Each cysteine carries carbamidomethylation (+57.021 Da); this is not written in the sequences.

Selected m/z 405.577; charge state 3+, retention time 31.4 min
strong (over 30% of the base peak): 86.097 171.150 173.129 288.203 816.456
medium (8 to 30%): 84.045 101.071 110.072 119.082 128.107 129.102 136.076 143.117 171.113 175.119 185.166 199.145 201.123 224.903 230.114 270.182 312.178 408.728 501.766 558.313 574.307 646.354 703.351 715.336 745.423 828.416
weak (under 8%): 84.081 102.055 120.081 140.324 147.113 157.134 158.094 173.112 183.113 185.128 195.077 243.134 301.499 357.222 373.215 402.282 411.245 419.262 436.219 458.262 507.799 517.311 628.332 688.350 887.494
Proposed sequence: TVVVAVEDRVK - secure, 99%
Mods: none | Chemical formula: C53H95N15O17 | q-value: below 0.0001 | Source protein: Small ribosomal subunit protein uS17 (rpsQ, A0ABY6ID45) | Residues: 31-41 | Organism: Streptomyces peucetius | Neutral mass: 1213.709 Da
Peak annotations: 84.045: imm. E-H2O | 84.081: imm. K-NH3 | 102.055: imm. E | 129.102: y1-H2O | 147.113: y1 | 173.129: a2 | 183.113: b2-H2O | 201.123: b2 | 270.182: int(VVA) | 373.215: y6²⁺ | 402.282: y3 | 408.728: y7²⁺ | 458.262: y8²⁺ | 507.799: y9²⁺ | 517.311: y4 | 628.332: y5-H2O | 646.354: y5 | 745.423: y6 | 816.456: y7

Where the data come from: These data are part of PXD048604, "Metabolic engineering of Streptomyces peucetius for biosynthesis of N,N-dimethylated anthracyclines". The sample under study is from Streptomyces peucetius subsp. caesius. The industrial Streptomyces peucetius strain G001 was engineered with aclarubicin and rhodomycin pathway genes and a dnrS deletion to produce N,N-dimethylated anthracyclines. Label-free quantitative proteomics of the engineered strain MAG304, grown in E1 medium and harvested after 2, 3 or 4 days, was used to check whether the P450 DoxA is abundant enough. Protease: trypsin. Instrument: Q Exactive HF (fragmentation by HCD).